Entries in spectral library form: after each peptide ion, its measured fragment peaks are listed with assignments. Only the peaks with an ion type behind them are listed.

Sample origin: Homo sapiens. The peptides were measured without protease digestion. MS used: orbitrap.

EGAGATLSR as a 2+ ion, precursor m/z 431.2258
60.045   4 (imm S), 74.061   7 (imm T), 84.045   8 (imm E-H2O), 86.097   7 (imm L/I), 102.056   11 (a1)
129.066   11 (internal GA), 159.077   6 (a2), 169.061   14 (b2-H2O), 173.092   3 (internal AT), 175.120   17 (y1)
187.072   15 (b2), 201.124   8 (internal LS), 229.640   3 (y4-H2O(2+)), 230.114   5 (a3), 238.646   3 (y4(2+))
240.098   22 (b3-H2O), 245.125   6 (y2-NH3), 258.109   2 (b3), 262.151   29 (y2), 297.120   47 (b4-H2O)
357.696   4 (y8-H2O(2+)), 368.157   7 (b5-H2O), 375.235   35 (y3), 458.271   3 (y4-H2O), 469.205   6 (b6-H2O)
476.284   100 (y4), 529.312   13 (y5-H2O), 547.320   34 (y5), 586.330   40 (y6-H2O), 604.341   71 (y6)
657.369   8 (y7-H2O), 675.378   21 (y7), 732.403   12 (y8)
Est. probability: 99%

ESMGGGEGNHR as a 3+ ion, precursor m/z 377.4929
84.045   74 (imm E-H2O), 102.056   58 (a1), 104.054   71 (imm M), 110.072   13 (imm H), 112.088   19 (imm R-NH3)
175.120   58 (y1), 189.087   7 (a2), 199.072   17 (b2-H2O), 226.083   21 (internal GGE-H2O), 242.123   7 (y4(2+))
244.094   6 (internal GGE), 297.640   10 (y5-H2O(2+)), 312.179   6 (y2), 335.156   19 (y6(2+)), 466.212   8 (y4-NH3)
483.244   42 (y4), 669.302   13 (y6), 726.326   43 (y7), 783.349   100 (y8)
Est. probability: 99%

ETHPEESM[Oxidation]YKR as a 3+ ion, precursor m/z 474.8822
102.056   9 (a1), 110.072   61 (imm H), 175.119   27 (y1), 203.103   4 (a2), 303.214   7 (y2)
318.676   5 (y5-CH4SO(2+)), 350.146   24 (b3-H2O), 350.674   8 (y5(2+)), 356.148   5 (internal PEE), 368.158   6 (b3)
466.273   21 (y3), 519.237   4 (y8-H2O(2+)), 549.315   5 (y4-CH4SO), 576.243   7 (b5-H2O), 636.344   8 (y5-CH4SO)
700.346   7 (y5), 765.390   17 (y6-CH4SO), 829.383   18 (y6), 894.438   16 (y7-CH4SO), 958.424   15 (y7)
1055.484   100 (y8), 1128.546   21 (y9-CH4SO), 1192.543   29 (y9)
Est. probability: 99%